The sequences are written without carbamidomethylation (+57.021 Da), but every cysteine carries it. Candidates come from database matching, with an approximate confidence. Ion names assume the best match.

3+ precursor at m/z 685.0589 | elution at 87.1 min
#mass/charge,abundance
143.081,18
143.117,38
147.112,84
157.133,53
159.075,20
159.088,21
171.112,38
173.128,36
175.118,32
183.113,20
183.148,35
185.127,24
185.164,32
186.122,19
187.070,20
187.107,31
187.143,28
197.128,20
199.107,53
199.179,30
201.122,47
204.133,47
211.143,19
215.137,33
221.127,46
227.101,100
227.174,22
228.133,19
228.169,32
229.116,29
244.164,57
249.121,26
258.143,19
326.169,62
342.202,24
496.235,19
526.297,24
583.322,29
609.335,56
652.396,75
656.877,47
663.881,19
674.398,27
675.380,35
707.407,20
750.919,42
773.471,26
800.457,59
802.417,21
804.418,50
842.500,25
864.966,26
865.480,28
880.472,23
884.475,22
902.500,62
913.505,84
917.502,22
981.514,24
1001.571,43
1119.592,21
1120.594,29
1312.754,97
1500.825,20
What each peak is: y1 = 147.112; y2 = 204.133; y6 = 674.398; y7 = 773.471; y8 = 902.500; y9 = 1001.571; y12 = 1312.754; y12++ = 656.877; y13++ = 707.407; y14 = 1500.825; y14++ = 750.919; y15++ = 800.457; y16++ = 864.966; y17++ = 913.505; y17+++ = 609.335; b2 = 228.169; y2-H2O = 186.122; y2-NH3 = 187.107; y8-H2O = 884.475; b2-NH3 = 211.143; int VPQ[Deamidated] = 326.169; int LVE = 342.202
Candidates, best first:
  KVPQ[Deamidated]VSTPTLVEVSRNLGK - almost certain, 98%
Mods: deamidation on Q4 | Chemical formula: C90H157N25O29 | Matched intensity: 41% | Bond coverage: 12 of 18 | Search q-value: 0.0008

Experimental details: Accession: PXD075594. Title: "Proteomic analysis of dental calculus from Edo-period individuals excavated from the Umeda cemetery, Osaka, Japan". Sample details: organism: Homo sapiens; material: dental calculus (archaeological). Protease for the digest: trypsin. Run on Q Exactive Plus, fragmented with HCD.